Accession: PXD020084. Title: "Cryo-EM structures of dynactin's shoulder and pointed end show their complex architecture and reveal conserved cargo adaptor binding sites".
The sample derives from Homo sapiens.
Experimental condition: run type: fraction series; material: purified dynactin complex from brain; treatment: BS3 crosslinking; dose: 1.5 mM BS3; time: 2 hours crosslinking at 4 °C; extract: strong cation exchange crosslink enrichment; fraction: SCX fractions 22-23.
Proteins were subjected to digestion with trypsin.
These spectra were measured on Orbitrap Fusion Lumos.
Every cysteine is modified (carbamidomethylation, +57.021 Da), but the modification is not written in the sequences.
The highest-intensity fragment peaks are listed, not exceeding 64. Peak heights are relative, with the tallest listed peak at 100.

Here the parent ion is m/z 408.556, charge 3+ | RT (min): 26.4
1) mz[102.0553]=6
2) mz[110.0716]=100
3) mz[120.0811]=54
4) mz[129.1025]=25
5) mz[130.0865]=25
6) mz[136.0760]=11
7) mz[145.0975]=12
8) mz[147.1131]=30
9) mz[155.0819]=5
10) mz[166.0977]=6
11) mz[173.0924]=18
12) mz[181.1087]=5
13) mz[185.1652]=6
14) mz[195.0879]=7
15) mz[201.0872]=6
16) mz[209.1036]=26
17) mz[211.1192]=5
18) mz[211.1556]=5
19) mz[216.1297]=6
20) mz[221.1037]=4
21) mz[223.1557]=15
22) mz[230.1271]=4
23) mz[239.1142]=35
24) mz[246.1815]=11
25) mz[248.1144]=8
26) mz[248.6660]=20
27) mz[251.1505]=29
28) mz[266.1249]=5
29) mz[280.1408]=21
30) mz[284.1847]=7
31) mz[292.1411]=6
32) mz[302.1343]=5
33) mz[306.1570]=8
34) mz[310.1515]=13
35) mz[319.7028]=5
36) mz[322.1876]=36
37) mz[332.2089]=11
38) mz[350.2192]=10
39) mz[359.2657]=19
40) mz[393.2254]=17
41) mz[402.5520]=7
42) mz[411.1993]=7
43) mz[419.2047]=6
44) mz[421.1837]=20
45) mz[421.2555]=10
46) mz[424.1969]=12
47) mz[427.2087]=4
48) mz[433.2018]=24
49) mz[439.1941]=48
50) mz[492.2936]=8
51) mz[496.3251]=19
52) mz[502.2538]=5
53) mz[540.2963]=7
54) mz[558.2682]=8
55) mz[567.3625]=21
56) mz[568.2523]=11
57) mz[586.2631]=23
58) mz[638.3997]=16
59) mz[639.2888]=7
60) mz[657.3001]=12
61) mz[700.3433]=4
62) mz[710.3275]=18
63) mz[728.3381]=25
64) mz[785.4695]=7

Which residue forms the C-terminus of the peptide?
Residue: lysine (K).

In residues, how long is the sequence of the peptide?
11 amino acid residues.

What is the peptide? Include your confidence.
HTAEFAAHLVK
Assignment confidence: confident
Other contenders: n/a

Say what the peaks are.
102.06 = immonium E, 110.07 = immonium H, 120.08 = immonium F, 129.10 = y1-H2O, 130.09 = y1-NH3, 145.10 = int TA-CO, 147.11 = y1, 155.08 = int TA-H2O, 173.09 = int TA, 181.11 = int AH-CO, 201.09 = int AE, 209.10 = int AH, 211.12 = a2, 221.10 = b2-H2O, 223.16 = int HL-CO, 239.11 = b2, 246.18 = y2, 248.67 = y4^2+, 251.15 = int HL, 280.14 = int AAH, 284.18 = y5^2+, 292.14 = b3-H2O, 302.13 = int TAE, 310.15 = b3, 319.70 = y6^2+, 322.19 = int AHL, 350.22 = int HLV, 359.27 = y3, 393.23 = int AAHL, 402.55 = prec-H2O^3+, 411.20 = a4, 421.18 = b4-H2O, 421.26 = int AHLV, 424.20 = b8-H2O^2+, 427.21 = int FAAH, 433.20 = b8^2+, 439.19 = b4, 496.33 = y4, 558.27 = a5, 567.36 = y5, 568.25 = b5-H2O, 586.26 = b5, 638.40 = y6, 639.29 = b6-H2O, 657.30 = b6, 700.34 = a7, 710.33 = b7-H2O, 728.34 = b7, 785.47 = y7

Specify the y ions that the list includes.
y1, y2, y3, y4, y5, y6 and y7.

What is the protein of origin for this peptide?
TBC domain-containing protein kinase-like protein (TBCK, Q8TEA7), residues 854 to 864.